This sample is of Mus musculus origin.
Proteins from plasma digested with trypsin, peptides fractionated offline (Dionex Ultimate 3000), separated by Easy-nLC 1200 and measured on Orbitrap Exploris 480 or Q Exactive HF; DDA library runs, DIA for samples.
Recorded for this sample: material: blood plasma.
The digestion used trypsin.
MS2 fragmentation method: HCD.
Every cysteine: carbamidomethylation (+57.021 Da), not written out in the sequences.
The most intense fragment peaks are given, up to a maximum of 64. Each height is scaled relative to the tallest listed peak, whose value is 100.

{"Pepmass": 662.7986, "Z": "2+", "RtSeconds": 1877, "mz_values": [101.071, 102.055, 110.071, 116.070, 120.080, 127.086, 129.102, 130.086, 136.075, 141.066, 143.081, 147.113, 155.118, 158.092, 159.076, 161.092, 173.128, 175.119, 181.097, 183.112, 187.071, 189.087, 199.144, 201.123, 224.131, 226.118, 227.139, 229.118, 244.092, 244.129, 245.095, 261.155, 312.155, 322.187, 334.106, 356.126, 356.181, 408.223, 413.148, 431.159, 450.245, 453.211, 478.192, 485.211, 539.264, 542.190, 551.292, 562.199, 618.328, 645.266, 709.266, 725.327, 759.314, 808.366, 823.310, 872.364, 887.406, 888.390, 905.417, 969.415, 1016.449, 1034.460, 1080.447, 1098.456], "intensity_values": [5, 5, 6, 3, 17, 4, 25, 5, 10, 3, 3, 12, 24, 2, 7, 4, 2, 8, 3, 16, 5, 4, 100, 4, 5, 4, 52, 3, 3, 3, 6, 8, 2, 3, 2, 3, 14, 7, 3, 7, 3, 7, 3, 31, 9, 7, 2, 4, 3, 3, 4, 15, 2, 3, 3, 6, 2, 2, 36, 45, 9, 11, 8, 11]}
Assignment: (+26)-TVEPM(ox)GEMFNK 0.75
Assigned peaks:
y1 +K: 147.113
y2 +N: 261.155
y3 +F: 408.223
y4 +M: 539.264
y6 +GE: 725.327
y7 +M(ox): 872.364
y8 +P: 969.415
y8^2+: 485.211
y9 +E: 1098.456
b2 +(+26)-TV: 227.139
b3 +E: 356.181
y1-H2O: 129.102
y1-NH3: 130.086
y2-NH3: 244.129
y7-CH4SO: 808.366
y8-CH4SO: 905.417
y8-CH4SO^2+: 453.211
y9-CH4SO: 1034.460
y9-H2O: 1080.447
a2: 199.144
internal GE-CO: 159.076
internal GE: 187.071
internal VE-CO: 201.123
internal VE: 229.118
internal PM(ox): 245.095
internal M(ox)GE: 334.106
internal EPM(ox)G: 431.159
internal PM(ox)GEM: 562.199
internal PM(ox)GEMF: 709.266
immonium E: 102.055
immonium F: 120.080